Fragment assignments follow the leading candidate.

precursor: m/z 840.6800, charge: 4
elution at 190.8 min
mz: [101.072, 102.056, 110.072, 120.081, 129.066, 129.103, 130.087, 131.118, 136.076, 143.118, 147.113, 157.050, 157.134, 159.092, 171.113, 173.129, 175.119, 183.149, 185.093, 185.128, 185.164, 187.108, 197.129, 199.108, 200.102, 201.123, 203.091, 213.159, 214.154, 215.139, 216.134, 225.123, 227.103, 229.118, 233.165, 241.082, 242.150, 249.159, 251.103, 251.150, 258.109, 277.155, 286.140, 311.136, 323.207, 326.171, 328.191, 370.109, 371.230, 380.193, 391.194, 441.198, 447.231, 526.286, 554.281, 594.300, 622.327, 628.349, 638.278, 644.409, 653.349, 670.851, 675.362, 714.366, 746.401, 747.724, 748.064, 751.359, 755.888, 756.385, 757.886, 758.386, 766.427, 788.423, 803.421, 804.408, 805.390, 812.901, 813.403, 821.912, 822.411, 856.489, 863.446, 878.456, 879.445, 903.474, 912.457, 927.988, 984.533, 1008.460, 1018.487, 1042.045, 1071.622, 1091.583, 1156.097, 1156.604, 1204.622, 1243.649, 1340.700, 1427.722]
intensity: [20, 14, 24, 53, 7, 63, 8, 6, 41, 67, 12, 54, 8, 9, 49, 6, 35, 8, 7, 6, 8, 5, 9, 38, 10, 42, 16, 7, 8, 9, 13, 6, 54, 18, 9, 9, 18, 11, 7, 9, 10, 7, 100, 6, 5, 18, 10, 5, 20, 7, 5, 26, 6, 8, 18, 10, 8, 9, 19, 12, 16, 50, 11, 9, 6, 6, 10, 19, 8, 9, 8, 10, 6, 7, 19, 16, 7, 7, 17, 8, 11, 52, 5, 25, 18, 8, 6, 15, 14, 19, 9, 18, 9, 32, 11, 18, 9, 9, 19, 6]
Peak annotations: y1 (175.119) | y5 (675.362) | y6 (804.408) | y7 (903.474) | y8 (1018.487) | y11++ (670.851) | y12 (1427.722) | y12++ (714.366) | y13++ (757.886) | y14++ (821.912) | y15++ (878.456) | y16++ (927.988) | y17++ (984.533) | y18++ (1042.045) | y19++ (1091.583) | y20++ (1156.097) | y21++ (1204.622) | y21+++ (803.421) | y23+++ (879.445) | y14-H2O++ (812.901) | y14-NH3++ (813.403) | b4-H2O (380.193) | b6-NH3 (594.300) | b8-NH3 (822.411) | a1 (129.066) | Q immonium (101.072) | E immonium (102.056) | H immonium (110.072) | Y immonium (136.076) | y13++ 13C (758.386) | y20++ 13C (1156.604)
Putative peptide: [+42.0106]-NVAARGLDIPEVDLVIQSSPPQDVESYIHR
Confidence in the match: 90%
Calculated monoisotopic mass: 3358.7157 Da
Matched intensity: 30%
Cleavages seen: 17 of 29
From protein: ATP-dependent RNA helicase DDX50 (DDX50, Q9BQ39)
Location: 446-475
Taxon: Homo sapiens

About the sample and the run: The sample under study is from Homo sapiens. Fragmentation by HCD.